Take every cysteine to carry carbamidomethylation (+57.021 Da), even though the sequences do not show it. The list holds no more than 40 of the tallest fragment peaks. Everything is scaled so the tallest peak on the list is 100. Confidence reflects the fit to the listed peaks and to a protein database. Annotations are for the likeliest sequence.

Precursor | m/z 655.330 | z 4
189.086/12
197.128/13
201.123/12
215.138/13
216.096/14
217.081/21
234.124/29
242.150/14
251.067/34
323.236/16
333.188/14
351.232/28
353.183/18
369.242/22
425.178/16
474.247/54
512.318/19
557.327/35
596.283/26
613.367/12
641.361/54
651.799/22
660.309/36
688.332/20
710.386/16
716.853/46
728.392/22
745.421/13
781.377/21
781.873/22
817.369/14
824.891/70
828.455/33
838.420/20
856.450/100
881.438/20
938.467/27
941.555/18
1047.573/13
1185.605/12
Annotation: y(3)+ 333.188; y(6)++ 353.183; y(8)++ 474.247; y(10)++ 596.283; y(11)++ 660.309; y(12)++ 716.853; y(13)++ 781.377; y(14)++ 824.891; y(15)++ 881.438; b(4)+ 512.318; b(5)+ 641.361; b(6)+ 728.392; b(7)+ 856.450; b(10)+ 1185.605; y(6)-NH3+ 688.332; y(11)-NH3++ 651.799; b(6)-H2O+ 710.386; a(5)+ 613.367; a(7)+ 828.455; internal ES-CO 189.086; internal IS 201.123; internal SQ 216.096; internal ES 217.081; internal QI 242.150; y(13)++ 13C 781.873
What it could be:
1. IRELESQISELQEDLESERASR with an M+1 precursor (90%)
Modified residues: none; Molecular formula: C107H181N33O43; Bonds covered: 12 of 21; Organism: Homo sapiens; Observed mass: 2617.291 Da (M+1 peak); Residues whose order the peaks leave open: I1-L4, E13-D14, L15-E16, S17-R19, A20-R22

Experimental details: Sample organism: Homo sapiens. The protease used was trypsin. MS/MS fragmentation: HCD.